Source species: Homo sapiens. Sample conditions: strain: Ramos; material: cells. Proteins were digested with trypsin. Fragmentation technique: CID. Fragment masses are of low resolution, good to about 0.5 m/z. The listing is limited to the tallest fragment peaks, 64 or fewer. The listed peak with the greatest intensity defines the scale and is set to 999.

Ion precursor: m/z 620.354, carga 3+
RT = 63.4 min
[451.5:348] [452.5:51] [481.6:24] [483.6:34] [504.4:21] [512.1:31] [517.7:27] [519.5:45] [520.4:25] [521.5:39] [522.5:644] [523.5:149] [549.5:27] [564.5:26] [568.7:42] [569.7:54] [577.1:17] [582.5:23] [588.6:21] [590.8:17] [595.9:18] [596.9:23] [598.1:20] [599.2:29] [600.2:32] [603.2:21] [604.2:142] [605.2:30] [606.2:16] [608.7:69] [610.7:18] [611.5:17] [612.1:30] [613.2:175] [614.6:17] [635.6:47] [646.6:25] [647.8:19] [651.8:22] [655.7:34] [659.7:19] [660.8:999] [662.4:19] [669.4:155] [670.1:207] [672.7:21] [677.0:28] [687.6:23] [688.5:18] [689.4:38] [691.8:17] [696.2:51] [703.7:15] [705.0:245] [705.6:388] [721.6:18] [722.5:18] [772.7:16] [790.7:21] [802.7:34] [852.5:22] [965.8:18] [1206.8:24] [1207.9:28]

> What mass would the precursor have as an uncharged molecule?
1858.040 Da, from (m/z − 1.00728) × 3.

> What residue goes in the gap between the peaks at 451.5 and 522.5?
The match is alanine (A): gap 71.0, residue mass 71.0.

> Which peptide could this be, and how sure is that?
[+304.2071]-TLPADYGDSLAK[+304.2071]
Match probability: 0.99
Other contenders: none

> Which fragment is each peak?
b10-H2O(2+): 660.8
y2: 522.5
y1: 451.5
b11(2+): 705.0
b9(2+): 613.2
b10(2+): 669.4
y2 isotope: 523.5
b9-H2O(2+): 604.2
y1 isotope: 452.5
y3: 635.6
b2: 519.5
b5: 802.7
b7(2+): 512.1
b4: 687.6
y2-H2O: 504.4
a3: 588.6

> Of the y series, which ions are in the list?
y1, y2 and y3.

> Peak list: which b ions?
b2, b4, b5, b7, b9, b10 and b11.

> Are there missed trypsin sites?
No, none.

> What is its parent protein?
Upstream-binding protein 1 (UBP1, Q9NZI7), residues 295 to 306.